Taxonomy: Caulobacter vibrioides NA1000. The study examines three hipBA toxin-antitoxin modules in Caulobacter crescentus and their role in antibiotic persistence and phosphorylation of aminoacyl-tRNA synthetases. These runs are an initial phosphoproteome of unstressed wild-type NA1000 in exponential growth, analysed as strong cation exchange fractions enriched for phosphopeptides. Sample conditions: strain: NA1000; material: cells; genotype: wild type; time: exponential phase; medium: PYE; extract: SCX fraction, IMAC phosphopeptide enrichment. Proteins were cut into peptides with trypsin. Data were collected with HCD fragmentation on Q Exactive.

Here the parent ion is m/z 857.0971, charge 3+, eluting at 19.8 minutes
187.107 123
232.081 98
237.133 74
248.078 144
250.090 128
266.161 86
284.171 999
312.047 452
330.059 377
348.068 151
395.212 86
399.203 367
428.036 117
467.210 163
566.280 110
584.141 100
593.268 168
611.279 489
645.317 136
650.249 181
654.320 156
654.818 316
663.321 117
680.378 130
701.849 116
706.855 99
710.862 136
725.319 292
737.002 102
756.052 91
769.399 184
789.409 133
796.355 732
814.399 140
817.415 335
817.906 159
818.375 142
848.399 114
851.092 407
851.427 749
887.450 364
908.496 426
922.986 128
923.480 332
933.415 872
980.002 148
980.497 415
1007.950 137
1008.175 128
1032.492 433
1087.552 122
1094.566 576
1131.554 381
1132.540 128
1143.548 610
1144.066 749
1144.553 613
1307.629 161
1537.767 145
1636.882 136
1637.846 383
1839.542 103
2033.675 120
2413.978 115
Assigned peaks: 237.133 (internal VH); 266.161 (y2-H2O); 284.171 (y2); 399.203 (b5); 467.210 (y8^2); 566.280 (y10^2); 593.268 (y5-H2O); 611.279 (y5); 654.320 (b15-H2O^2); 654.818 (b15-NH3^2); 663.321 (b15^2); 680.378 (b8); 710.862 (b16-H2O^2); 725.319 (y6); 769.399 (b17^2); 796.355 (y7); 851.092 (parent-H2O^3); 851.427 (parent-NH3^3); 887.450 (b19^2); 908.496 (b10); 922.986 (b20^2); 933.415 (y8); 980.002 (b21^2); 1032.492 (y9); 1094.566 (b12); 1131.554 (y10); 1143.548 (b24^2); 1307.629 (b15-H2O); 1537.767 (b17); 1636.882 (b18)
Best hit: GAGGRPALLDADGSSIVVHANPDDHK
Reliability: 90%
Molecular formula: C108H173N35O38
Theoretical neutral mass: 2568.2681 Da
Precursor mass error: +0.5 ppm
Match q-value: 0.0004
Taxon: Caulobacter vibrioides
Precursor neutral mass: 2568.269 Da
Order not fixed by the main ion series: G1-R5, P6-L8, L9-D10, A11-D12, G13-S15, P22-D24, H25-K26